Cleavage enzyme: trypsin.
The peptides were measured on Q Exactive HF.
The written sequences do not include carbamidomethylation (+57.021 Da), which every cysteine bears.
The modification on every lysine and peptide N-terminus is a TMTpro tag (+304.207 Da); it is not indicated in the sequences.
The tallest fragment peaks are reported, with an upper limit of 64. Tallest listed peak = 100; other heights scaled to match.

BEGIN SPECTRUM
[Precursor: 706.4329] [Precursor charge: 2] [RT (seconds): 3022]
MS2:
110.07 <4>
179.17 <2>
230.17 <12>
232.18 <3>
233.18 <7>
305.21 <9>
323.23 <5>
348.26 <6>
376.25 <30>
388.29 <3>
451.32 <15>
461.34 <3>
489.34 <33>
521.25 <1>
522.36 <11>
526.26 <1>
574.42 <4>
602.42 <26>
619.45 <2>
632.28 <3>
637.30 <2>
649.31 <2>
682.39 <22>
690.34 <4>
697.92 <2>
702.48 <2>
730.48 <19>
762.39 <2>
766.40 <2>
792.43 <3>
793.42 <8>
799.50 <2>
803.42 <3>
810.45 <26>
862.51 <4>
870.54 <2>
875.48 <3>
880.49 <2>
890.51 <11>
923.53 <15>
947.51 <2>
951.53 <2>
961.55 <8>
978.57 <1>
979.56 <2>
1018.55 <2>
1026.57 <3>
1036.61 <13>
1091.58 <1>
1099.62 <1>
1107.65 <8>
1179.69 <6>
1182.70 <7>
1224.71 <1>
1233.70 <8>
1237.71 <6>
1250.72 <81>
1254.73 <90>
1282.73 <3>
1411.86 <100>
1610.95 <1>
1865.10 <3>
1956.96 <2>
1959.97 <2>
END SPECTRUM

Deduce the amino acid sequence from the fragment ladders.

Since the precursor at m/z 706.4329 has charge 2+, its neutral mass is 1410.851 Da.

y series (read from the C-terminus; start 19.018, water plus a proton):
y1 451.32: +432.30 = K(+304.21)
y2 522.36: +71.04 = A
y3 682.39: +160.03 = C(+57.02)
y4 810.45: +128.06 = Q
y5 923.53: +113.08 = L/I
y6 1036.61: +113.08 = L/I
MH+ minus the last y ion: 375.25 = A with the terminal +304.21

b-ion series, N-terminus onward, starting at 1.007 (a proton):
b1 376.25: +375.24 = A with the terminal +304.21
b2 489.34: +113.09 = L/I
b3 602.42: +113.08 = L/I
b4 730.48: +128.06 = Q
b5 890.51: +160.03 = C(+57.02)
b6 961.55: +71.04 = A
Taking water and the last b ion from MH+ leaves 432.30 = K(+304.21)

The spectrum matches ALIQCAK, whose calculated mass is 1410.851 Da. The masses do not tell L from I, so that choice is not read from the ladders.

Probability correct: 99%
Peak annotations: cleaved tag = 305.21 | a(1) = 348.26 | b(1) = 376.25 | y(1) = 451.32 | a(2) = 461.34 | b(2) = 489.34 | y(2) = 522.36 | a(3) = 574.42 | b(3) = 602.42 | y(3) = 682.39 | precursor-NH3++ = 697.92 | a(4) = 702.48 | b(4) = 730.48 | y(4)-H2O = 792.43 | y(4)-NH3 = 793.42 | y(4) = 810.45 | a(5) = 862.51 | b(5) = 890.51 | y(5) = 923.53 | b(6) = 961.55 | y(6) = 1036.61 | precursor = 1411.86